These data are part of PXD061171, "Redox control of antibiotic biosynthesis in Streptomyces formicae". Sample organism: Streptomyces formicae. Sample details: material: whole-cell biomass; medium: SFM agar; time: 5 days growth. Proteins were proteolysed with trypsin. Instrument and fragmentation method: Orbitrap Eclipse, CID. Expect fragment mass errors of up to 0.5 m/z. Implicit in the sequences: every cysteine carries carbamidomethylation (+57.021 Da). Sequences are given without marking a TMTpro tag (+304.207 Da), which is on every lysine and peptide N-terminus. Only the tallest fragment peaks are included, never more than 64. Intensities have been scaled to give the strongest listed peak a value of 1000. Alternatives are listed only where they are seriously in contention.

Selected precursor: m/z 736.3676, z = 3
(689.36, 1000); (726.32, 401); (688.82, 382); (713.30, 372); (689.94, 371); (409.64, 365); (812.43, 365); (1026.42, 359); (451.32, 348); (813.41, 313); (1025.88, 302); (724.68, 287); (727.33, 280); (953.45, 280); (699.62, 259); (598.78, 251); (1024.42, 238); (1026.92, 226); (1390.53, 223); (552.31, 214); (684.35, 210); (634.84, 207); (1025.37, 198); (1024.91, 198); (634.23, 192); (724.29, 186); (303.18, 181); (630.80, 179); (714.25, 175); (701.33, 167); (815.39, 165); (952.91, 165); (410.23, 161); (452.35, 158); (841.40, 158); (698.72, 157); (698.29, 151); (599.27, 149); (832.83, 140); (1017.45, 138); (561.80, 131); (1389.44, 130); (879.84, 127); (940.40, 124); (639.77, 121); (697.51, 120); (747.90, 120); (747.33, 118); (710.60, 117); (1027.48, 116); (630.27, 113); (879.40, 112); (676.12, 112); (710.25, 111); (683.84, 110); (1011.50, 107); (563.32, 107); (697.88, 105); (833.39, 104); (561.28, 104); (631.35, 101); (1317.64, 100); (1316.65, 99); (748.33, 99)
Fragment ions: [(303.18, "y2"), (726.32, "y5"), (841.40, "y6"), (940.40, "y7"), (1011.50, "y8"), (1389.44, "y11"), (409.64, "b4++"), (563.32, "b6++"), (598.78, "b7++"), (634.23, "b8++"), (684.35, "b9++"), (815.39, "b11++"), (953.45, "b13++"), (1017.45, "b14++"), (561.28, "y4-H2O")]
Candidate: RLEDCFAAVDFFEQR
Certainty: 99%
Mods: only the fixed ones; Formula: C92[13C]7H148N24[15N]2O29S; Bond coverage: 9 of 14; Observed mass: 2206.081 Da